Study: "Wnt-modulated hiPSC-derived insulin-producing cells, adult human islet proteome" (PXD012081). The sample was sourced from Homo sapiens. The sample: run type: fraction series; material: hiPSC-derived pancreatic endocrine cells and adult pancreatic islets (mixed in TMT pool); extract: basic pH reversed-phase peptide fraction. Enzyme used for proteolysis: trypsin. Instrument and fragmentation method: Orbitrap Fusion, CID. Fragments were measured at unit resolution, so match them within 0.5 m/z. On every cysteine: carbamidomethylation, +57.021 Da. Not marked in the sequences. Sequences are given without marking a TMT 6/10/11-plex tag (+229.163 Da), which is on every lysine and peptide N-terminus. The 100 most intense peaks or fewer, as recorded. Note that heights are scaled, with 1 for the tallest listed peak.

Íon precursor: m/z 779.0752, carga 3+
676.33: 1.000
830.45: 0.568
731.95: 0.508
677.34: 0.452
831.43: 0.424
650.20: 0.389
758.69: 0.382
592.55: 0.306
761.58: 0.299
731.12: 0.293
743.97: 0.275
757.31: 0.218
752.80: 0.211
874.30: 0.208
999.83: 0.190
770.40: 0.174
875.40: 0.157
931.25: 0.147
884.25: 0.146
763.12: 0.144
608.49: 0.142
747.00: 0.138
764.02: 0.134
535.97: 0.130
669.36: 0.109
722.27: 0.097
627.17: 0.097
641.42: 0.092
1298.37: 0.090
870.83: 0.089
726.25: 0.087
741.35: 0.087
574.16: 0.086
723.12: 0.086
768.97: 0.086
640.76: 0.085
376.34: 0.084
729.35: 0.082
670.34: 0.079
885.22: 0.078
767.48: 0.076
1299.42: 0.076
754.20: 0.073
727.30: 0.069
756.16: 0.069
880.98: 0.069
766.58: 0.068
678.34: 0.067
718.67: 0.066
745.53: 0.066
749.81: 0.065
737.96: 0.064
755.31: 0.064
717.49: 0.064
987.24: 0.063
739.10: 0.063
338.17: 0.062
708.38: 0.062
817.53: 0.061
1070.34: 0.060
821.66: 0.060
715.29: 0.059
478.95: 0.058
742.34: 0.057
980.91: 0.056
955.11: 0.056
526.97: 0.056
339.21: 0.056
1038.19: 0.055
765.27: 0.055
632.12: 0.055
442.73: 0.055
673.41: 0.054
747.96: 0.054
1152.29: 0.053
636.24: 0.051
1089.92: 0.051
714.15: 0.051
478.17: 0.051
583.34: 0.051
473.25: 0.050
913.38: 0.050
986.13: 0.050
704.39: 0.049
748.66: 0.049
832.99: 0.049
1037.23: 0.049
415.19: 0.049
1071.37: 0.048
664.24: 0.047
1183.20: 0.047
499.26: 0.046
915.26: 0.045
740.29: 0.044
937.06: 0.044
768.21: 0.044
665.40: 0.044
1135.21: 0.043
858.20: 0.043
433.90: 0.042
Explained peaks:
338.17	y2 +YR
676.33	y5 +PQI
874.30	y7 +VV
726.25	y12++
669.36	b5
756.16	b6 +S
1070.34	b9 +QAD
535.97	b9++
592.55	b10++ +L
1298.37	b11 +D
650.20	b11++
731.12	b12++ +Y
830.45	b14++ +VV
999.83	b17++ +PQI
757.31	y6-H2O
640.76	b11-H2O++
722.27	b12-H2O++
884.25	b7 or y15++
677.34	y5 M+1
1071.37	b9 M+1
1299.42	b11 M+1
Putative peptide: SGPPTSQADLDYVVPQIYR
Confidence: 99%
Also possible: nothing close
Mods: only the fixed ones
Calculated monoisotopic mass: 2334.2059 Da
Bond coverage: 9 of 18
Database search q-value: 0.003
Source protein: GPI ethanolamine phosphate transferase 3, catalytic subunit (PIGO, Q8TEQ8)
Location: 784-802
Taxon: Homo sapiens
Neutral mass: 2334.204 Da
Termini: one end was not made by the enzyme